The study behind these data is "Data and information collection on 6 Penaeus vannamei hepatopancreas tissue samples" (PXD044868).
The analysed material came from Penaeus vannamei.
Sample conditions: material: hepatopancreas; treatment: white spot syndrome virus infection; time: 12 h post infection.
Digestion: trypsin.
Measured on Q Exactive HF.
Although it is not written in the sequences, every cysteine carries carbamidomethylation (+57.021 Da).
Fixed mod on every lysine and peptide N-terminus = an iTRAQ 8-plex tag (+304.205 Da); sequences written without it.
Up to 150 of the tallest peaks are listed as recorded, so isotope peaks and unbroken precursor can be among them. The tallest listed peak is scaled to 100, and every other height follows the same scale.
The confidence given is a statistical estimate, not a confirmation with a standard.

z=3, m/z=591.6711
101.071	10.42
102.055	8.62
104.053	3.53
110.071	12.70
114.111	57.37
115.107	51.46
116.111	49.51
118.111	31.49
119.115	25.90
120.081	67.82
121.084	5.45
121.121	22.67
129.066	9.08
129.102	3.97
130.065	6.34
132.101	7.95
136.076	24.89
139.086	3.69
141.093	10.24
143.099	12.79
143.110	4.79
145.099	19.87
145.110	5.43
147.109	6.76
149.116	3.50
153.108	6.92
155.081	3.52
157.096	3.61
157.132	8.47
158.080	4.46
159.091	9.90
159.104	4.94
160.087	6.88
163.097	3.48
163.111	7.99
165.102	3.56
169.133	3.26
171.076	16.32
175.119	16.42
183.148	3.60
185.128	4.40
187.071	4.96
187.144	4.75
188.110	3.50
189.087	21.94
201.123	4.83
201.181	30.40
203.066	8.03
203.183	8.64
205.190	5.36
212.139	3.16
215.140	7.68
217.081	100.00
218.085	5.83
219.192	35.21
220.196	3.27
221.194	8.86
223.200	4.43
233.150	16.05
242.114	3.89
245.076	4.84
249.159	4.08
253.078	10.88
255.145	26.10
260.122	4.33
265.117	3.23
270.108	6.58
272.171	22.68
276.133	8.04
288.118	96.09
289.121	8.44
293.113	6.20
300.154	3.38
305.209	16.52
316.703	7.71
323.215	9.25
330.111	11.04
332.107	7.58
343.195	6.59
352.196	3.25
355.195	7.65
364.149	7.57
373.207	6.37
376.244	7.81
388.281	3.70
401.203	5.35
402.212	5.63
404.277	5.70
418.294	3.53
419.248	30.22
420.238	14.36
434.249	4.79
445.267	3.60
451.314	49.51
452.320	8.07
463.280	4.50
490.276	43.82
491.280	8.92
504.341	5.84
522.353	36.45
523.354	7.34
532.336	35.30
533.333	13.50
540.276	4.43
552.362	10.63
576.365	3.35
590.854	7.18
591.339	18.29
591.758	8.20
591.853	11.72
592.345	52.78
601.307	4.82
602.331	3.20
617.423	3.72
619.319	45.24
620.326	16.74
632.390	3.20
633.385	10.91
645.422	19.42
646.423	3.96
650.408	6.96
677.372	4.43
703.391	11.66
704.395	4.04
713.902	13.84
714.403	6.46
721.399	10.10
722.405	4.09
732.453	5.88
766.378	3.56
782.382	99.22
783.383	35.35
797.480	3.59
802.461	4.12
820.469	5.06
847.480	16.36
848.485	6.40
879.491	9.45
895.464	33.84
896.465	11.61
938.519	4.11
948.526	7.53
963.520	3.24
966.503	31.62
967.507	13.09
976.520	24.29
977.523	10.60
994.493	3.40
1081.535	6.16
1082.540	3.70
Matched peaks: reporter ion (114.111) | reporter ion (115.107) | reporter ion (116.111) | y1 (451.314) | y2 (522.353) | b2 (532.336) | reporter ion (118.111) | b1 (419.248) | reporter ion (119.115) | b6 (976.520) | reporter ion (121.121) | b3 (645.422) | cleaved tag (305.209) | b5 (847.480) | y3-NH3 (633.385) | b6 isotope (977.523) | imm Q (101.071) | imm E (102.055) | y1 isotope (452.320) | a6 (948.526) | y2 isotope (523.354) | y3 (650.408) | b5 isotope (848.485) | b4 (732.453) | a2 (504.341) | b3 isotope (646.423) | a3 (617.423) | y4 (797.480)
Peptide candidates:
  NLISDEFQAK - 0.99
Chemical formula: C65[13C]14H129N19[15N]2O24; Error: -0.8 ppm; Protein: Protein lava lamp (C7M84_006268, A0A423TFB8); Location: 801-810; Taxon: Penaeus vannamei; Observed mass: 1771.991 Da